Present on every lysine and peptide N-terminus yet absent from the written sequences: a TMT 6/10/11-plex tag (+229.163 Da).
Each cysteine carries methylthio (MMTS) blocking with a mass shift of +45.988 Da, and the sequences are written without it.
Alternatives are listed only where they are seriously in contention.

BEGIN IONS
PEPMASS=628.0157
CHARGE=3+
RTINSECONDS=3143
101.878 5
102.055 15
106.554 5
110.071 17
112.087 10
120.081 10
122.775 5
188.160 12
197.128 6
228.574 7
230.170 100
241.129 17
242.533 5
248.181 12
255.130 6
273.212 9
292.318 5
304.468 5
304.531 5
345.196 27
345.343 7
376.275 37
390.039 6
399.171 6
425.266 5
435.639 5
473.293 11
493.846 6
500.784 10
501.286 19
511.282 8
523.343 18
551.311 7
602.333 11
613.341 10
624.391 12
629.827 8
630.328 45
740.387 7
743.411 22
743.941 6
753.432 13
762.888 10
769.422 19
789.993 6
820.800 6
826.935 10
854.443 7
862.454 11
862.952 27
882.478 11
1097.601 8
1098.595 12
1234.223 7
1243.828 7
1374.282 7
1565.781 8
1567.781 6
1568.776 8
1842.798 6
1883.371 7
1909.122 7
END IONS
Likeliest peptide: DGVELTREETFK
Probability: 99%
Other possibilities: n/a
Mass error: +0.2 ppm; Intensity explained: 54%; Bonds covered: 9 of 11; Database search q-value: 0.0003; Protein's organism: Oryctolagus cuniculus; Observed mass: 1881.025 Da; Order not shown by the fragments: G2-V3, T6-R7
Fragment annotation: 102.055 -> imm E; 112.087 -> imm R-17; 120.081 -> imm F; 230.170 -> intact tag; 345.196 -> b1; 376.275 -> y1; 473.293 -> a3; 500.784 -> b7^2; 501.286 -> b3; 511.282 -> y6-17^2; 523.343 -> y2; 602.333 -> a4; 624.391 -> y3; 629.827 -> b9^2; 630.328 -> b4; 743.411 -> b5; 753.432 -> y4; 769.422 -> y11^2; 882.478 -> y5

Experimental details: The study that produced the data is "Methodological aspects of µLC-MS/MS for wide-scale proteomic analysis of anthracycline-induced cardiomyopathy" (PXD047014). The analysed material came from Oryctolagus cuniculus. Recorded for this sample: strain: New Zealand White; material: left ventricular myocardium; tmt channels: daunorubicin-treated and saline control, 3 animals each. Enzyme: trypsin. The instrument was Q Exactive, and the fragmentation method was HCD.